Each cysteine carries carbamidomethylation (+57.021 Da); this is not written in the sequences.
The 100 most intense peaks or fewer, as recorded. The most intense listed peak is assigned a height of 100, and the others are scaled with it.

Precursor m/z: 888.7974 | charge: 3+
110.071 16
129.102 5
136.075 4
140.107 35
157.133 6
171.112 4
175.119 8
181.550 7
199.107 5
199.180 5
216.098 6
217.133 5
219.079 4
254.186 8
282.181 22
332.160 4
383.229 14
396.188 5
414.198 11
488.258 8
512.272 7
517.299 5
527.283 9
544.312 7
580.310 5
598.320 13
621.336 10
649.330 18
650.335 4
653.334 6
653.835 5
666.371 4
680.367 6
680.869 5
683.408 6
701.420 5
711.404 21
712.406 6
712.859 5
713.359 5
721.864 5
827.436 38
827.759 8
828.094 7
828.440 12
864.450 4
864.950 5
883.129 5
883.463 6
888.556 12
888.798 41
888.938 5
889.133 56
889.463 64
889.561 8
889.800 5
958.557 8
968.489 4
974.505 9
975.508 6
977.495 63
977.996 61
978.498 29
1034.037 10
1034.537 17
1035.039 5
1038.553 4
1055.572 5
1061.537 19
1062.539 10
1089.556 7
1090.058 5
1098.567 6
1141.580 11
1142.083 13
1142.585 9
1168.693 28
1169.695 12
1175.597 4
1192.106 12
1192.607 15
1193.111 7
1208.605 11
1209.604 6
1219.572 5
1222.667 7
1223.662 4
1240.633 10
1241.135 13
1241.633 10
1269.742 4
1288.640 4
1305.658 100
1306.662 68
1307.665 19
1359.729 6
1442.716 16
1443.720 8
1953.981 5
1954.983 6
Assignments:
- 175.119: y1 +R
- 488.258: y4 +NQA
- 827.436: y7 +PLE
- 974.505: y8 +F
- 1061.537: y9 +S
- 1208.605: y10 +F
- 1305.658: y11 +P
- 653.334: y11(2+)
- 1442.716: y12 +H
- 721.864: y12(2+)
- 864.450: y14(2+) +TK(prop)
- 1953.981: y16 +PE
- 977.495: y16(2+)
- 1034.037: y17(2+) +I
- 1141.580: y19(2+) +SQ
- 1192.106: y20(2+) +T
- 1240.633: y21(2+) +P
- 282.181: b2 +K(prop)P
- 383.229: b3 +T
- 598.320: b5 +SQ
- 711.404: b6 +I
- 1038.553: b9 +PET
- 1222.667: b10 +K(prop)
- 1359.729: b11 +H
- 680.367: b11(2+)
- 1288.640: y11-17
- 712.859: y12-18(2+)
- 968.489: y16-18(2+)
- 1089.556: y18-17(2+)
- 580.310: b5-18
- 157.133: a1
- 254.186: a2
- 683.408: a6
- 883.129: precursor-17(3+)
- 888.798: precursor(3+)
- 171.112: internal-PT-28
- 199.107: internal-PT
- 216.098: internal-SQ
- 332.160: internal-PFS
- 414.198: internal-PTSQ
- 512.272: internal-PETK(prop)
- 527.283: internal-PTSQI
- 649.330: internal-PETK(prop)H
- 110.071: imm. H
- 650.335: internal-PETK(prop)H isotope
- 653.835: y11(2+) isotope
- 680.869: b11(2+) isotope
- 712.406: b6 isotope
- 713.359: y12-18(2+) isotope
- 828.440: y7 isotope
- 864.950: y14(2+) isotope
- 883.463: precursor-17(3+) isotope
- 889.133: precursor(3+) isotope
- 889.463: precursor(3+) 2nd isotope
- 889.800: precursor(3+) 3rd isotope
- 975.508: y8 isotope
- 977.996: y16(2+) isotope
- 978.498: y16(2+) 2nd isotope
- 1034.537: y17(2+) isotope
- 1035.039: y17(2+) 2nd isotope
- 1062.539: y9 isotope
- 1090.058: y18-17(2+) isotope
- 1142.083: y19(2+) isotope
- 1142.585: y19(2+) 2nd isotope
- 1192.607: y20(2+) isotope
- 1193.111: y20(2+) 2nd isotope
- 1209.604: y10 isotope
- 1223.662: b10 isotope
- 1241.135: y21(2+) isotope
- 1241.633: y21(2+) 2nd isotope
- 1306.662: y11 isotope
- 1307.665: y11 2nd isotope
- 1443.720: y12 isotope
- 1954.983: y16 isotope
Match: K(prop)PTSQIPETK(prop)HPFSFPLENQAR 85%
Modifications: propionylation on K1 and propionylation on K10; Elemental formula: C121H186N32O36; Matched intensity: 84%; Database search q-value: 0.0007; From protein: Myb-binding protein 1A (MYBBP1A, Q9BQG0); Position in protein: 489-510; Observed mass: 2663.370 Da

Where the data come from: The study's record names Escherichia coli and Homo sapiens. Recorded for this sample: strain: A549; material: cells; treatment: no fixation; dose: 1 mM labeling reagent; time: 30 min labeling; medium: Ham's F-12K with 10% FBS. The digesting enzyme was trypsin. Data were collected with HCD fragmentation on Orbitrap Eclipse.